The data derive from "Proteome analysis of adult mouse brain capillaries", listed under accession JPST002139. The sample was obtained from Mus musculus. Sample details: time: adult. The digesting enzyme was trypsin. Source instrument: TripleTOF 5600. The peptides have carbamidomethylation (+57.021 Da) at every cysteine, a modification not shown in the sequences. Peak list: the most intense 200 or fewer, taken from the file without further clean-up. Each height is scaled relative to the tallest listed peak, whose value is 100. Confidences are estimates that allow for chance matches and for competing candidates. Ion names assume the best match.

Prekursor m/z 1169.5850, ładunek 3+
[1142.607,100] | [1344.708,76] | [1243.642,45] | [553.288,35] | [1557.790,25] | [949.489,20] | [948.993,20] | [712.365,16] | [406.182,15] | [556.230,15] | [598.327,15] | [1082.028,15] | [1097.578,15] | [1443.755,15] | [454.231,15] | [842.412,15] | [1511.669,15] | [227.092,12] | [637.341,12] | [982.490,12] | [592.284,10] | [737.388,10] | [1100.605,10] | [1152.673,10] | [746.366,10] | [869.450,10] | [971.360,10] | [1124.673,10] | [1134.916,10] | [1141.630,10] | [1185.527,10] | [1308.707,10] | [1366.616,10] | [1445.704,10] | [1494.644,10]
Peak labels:
m/z 1142.607: y10+
m/z 1243.642: y11+ +T
m/z 1344.708: y12+ +T
m/z 1443.755: y13+ +V
m/z 1557.790: y14+ +N
m/z 948.993: y17++ +PEI
m/z 598.327: b5+
m/z 712.365: b6+ +N
m/z 1511.669: b12+
m/z 842.412: b7-NH3+
m/z 1494.644: b12-NH3+
m/z 556.230: internal PSQNE
m/z 949.489: y17++ M+1
Shortlist: {"QENIINFFEDNFVPEINVTTPSQNEVLEVK": "probable"}
Modified residues: none
Molecular formula: C157H240N38O53
Backbone bonds with an ion: 9 of 29
Order not fixed by the main ion series: Q1-I5, F7-F12, P14-I16, P21-K30